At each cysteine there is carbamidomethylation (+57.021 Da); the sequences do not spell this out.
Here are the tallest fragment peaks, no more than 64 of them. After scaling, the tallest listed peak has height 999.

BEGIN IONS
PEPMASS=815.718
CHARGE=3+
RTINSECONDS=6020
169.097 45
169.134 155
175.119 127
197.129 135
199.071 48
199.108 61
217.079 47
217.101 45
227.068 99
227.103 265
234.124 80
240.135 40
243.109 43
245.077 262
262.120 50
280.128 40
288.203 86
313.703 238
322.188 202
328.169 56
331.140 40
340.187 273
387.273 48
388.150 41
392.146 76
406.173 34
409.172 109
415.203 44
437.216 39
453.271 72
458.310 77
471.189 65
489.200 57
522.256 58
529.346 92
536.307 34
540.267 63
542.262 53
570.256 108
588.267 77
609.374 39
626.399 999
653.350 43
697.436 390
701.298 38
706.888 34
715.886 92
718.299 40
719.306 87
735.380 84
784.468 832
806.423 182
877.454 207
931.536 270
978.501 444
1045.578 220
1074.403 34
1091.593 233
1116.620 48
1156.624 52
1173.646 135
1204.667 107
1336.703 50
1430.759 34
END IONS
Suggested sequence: EDFPVMSSSEYGANFSAPAAVLR - near certain
Backbone bonds with an ion: 18 of 22; Protein: Beta sliding clamp (Pden_2834, A1B5X4); Order taken from the database: E1-D2, S7-E10
Annotated peaks: 626.40 (y_6), 784.47 (y_8), 697.44 (y_7), 931.54 (y_9), 245.08 (b_2), 313.70 (y_6^2), 1045.58 (y_10), 169.13 (int PV-CO), 197.13 (int PV), 1173.65 (y_12), 175.12 (y_1), 570.26 (b_5-H2O), 227.07 (b_2-H2O), 529.35 (y_5), 719.31 (b_6), 288.20 (y_2), 234.12 (int NF-CO), 458.31 (y_4), 588.27 (b_5), 392.15 (b_3), 471.19 (b_4-H2O), 489.20 (b_4), 328.17 (int PVM), 1336.70 (y_13), 262.12 (int NF), 387.27 (y_3), 1116.62 (y_11), 217.08 (a_2), 169.10 (int AP), 415.20 (int PVMS), 243.11 (int GAN), 240.14 (int APA), 609.37 (y_6-NH3), 701.30 (b_6-H2O), 406.17 (int YGAN)
Another precursor seems to contribute: EAPELLTAANALDFR (2+), giving 322.19 (y_2), 437.22 (y_3), 540.27 (b_5), 653.35 (b_6), 735.38 (y_6), 877.45 (y_8), 978.50 (y_9), 1204.67 (y_11), 1430.76 (y_13)

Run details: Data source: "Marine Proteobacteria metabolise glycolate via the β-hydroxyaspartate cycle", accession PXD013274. The sample is from Paracoccus denitrificans PD1222. Digest: trypsin. Tandem mass spectra were obtained on Q Exactive.